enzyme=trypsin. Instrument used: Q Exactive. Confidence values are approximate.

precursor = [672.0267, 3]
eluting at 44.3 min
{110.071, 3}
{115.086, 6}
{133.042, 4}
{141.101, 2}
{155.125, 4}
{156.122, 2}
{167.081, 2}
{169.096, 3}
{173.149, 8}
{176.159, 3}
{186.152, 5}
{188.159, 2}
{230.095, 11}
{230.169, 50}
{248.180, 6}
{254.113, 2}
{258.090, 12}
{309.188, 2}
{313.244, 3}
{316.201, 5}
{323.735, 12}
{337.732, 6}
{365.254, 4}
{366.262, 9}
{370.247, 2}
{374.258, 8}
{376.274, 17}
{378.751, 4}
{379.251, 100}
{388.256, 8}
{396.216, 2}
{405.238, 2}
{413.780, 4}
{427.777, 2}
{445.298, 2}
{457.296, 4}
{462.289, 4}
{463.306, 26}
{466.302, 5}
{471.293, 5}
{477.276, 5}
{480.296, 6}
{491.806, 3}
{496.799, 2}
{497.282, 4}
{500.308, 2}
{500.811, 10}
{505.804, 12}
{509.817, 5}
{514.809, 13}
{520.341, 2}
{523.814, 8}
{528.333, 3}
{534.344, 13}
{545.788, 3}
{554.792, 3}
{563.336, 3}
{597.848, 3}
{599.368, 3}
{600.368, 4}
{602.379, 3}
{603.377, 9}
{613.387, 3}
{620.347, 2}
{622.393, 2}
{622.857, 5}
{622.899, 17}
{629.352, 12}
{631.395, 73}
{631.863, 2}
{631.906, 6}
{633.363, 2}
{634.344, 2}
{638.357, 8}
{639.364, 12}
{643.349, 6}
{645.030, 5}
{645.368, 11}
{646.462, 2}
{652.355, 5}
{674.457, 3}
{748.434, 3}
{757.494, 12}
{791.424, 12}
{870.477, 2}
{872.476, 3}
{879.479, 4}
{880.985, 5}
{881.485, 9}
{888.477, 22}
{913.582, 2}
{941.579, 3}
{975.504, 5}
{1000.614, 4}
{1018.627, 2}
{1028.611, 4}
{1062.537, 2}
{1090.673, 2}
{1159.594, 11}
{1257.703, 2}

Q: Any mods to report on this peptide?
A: Yes, modified as follows: a TMT 6/10/11-plex tag on the N-terminus, a TMT 6/10/11-plex tag on K2, phosphorylation on T3, carbamidomethylation on C8 and a TMT 6/10/11-plex tag on K12.

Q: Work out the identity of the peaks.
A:
imm(C(cam)): 133.04
internal PA-CO: 141.10
internal PA: 169.10
internal PC[Carbamidomethyl]-CO: 230.10
tag ion: 230.17
internal PC[Carbamidomethyl]: 258.09
y4^2: 316.20
b2^2: 337.73
y1: 376.27
b3-H3PO4^2: 379.25
y5^2: 396.22
b4-H3PO4^2: 427.78
y2-H2O: 445.30
y2: 463.31
b5-H3PO4^2: 471.29
b6-H3PO4^2: 514.81
y3: 534.34
b6-H2O^2: 554.79
b7-H3PO4^2: 563.34
y4-H2O: 613.39
y4: 631.40
prec-H3PO4^3: 639.36
b8-H3PO4^2: 643.35
a2: 646.46
b2: 674.46
b3-H3PO4: 757.49
y5: 791.42
y6: 888.48
b5-H3PO4: 941.58
y7: 975.50
b6-H3PO4: 1028.61
y8: 1062.54
y9: 1159.59

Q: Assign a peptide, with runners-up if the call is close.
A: [TMT6plex]-SK[TMT6plex]T[Phospho]PSSPC[Carbamidomethyl]PASK[TMT6plex] - 0.99

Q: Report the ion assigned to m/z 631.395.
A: That's y4 at m/z 631.395, in other words the last 4 residues (PASK), charge 1+.

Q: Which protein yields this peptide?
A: Inner centromere protein (INCENP, Q9NQS7), residues 476 to 487.

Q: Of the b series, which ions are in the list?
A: b2.

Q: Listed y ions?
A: y1, y2, y3, y4, y5, y6, y7, y8 and y9.